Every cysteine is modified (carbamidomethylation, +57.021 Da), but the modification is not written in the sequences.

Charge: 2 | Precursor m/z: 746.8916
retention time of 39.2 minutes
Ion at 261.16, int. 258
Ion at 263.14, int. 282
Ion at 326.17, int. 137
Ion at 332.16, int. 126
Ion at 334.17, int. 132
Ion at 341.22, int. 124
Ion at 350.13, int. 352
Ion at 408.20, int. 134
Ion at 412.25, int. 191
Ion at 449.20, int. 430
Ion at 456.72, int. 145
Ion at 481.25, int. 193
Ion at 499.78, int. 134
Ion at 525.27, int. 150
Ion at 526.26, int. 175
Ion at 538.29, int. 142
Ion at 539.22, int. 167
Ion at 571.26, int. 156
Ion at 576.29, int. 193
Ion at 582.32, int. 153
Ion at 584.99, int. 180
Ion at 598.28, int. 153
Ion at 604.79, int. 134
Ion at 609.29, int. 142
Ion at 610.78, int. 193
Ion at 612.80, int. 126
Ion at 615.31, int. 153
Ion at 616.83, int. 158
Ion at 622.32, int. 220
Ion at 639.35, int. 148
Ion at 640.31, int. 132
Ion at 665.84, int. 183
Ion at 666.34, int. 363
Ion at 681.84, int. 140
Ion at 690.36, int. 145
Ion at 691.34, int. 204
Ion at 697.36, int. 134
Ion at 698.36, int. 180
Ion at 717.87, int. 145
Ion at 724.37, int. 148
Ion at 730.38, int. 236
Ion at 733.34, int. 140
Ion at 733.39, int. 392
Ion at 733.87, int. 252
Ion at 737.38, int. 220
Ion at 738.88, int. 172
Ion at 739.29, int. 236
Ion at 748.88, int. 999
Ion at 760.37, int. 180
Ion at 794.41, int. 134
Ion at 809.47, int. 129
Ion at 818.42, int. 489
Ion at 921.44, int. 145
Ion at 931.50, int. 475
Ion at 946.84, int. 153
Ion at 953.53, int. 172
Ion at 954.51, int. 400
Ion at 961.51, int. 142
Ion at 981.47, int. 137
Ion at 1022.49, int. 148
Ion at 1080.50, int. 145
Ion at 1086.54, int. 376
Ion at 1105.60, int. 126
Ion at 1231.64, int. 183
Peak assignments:
y2+: 261.16
y7+: 818.42
y8+: 931.50
y12++: 697.36
b2+: 263.14
b3+: 334.17
b4+: 449.20
Peptide call: VYADIINAMQLNK [99%]
Monoisotopic mass: 1491.7755 Da | Matched intensity: 16% | Backbone bonds with an ion: 7 of 12 | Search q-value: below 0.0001 | Order taken from the database: N7-L11, N12-K13

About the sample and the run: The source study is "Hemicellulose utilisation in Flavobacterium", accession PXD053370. Origin (species): Flavobacterium sp. F52. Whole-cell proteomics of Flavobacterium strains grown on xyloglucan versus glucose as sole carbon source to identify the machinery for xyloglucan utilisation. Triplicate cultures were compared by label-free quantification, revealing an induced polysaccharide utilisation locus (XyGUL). Recorded for this sample: strain: DSM2064 (UW101); material: whole cells; medium: minimal A medium with xyloglucan. Protease for the digest: trypsin. Spectra were acquired on Orbitrap Fusion.